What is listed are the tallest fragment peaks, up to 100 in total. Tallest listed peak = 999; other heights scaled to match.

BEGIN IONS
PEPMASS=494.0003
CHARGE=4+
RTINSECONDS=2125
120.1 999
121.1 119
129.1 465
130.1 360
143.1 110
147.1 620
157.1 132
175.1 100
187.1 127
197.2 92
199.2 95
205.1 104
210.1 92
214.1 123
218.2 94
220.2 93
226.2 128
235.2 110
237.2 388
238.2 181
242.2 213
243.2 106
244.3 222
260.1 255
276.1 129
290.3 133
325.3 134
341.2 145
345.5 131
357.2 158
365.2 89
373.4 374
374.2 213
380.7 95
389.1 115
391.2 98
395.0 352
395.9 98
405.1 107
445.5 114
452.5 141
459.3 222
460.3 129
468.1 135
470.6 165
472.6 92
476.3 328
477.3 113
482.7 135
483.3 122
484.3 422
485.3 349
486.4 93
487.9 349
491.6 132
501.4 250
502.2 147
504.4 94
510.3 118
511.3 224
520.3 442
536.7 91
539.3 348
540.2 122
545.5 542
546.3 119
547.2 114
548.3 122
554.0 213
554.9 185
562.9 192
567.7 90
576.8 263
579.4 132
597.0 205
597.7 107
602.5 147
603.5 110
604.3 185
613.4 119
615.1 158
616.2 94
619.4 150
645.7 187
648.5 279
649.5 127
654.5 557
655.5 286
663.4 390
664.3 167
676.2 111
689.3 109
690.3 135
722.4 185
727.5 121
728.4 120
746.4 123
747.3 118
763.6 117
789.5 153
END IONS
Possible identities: {"QLKEHAVEGDCDFQLLK": "firm, 99%"}
Elemental formula: C86H137N23O28S; Theoretical neutral mass: 1971.9724 Da; Error: -0.2 ppm; Protein: Alpha-2-HS-glycoprotein (AHSG, P02765); Taxon: Homo sapiens; Residues the ladder does not order: Q1-L2, K3-C11
Fragment ions: y1 (147.1), y3 (373.4), y4 (501.4), y5 (648.5), y6 (763.6), b2 (242.2), b12 2+ (663.4), y1-H2O (129.1), y6-NH3 (746.4), b5-NH3 (619.4), b7-NH3 (789.5), b9-H2O 2+ (487.9), b10-H2O 2+ (545.5), b12-H2O 2+ (654.5), immonium F (120.1), y5 iso1 (649.5)

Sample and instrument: Derived from Homo sapiens. The study asks whether pregnancy-related proteins in cerebrospinal fluid are associated with preeclampsia. CSF collected at spinal anesthesia from preeclamptic women, normotensive pregnant women and non-pregnant women was compared by label-free proteomics. Sample details: material: cerebrospinal fluid. The enzyme used for digestion was trypsin. Fragmentation: HCD; instrument: Orbitrap Fusion Lumos. Fragment tolerance: 0.5 m/z.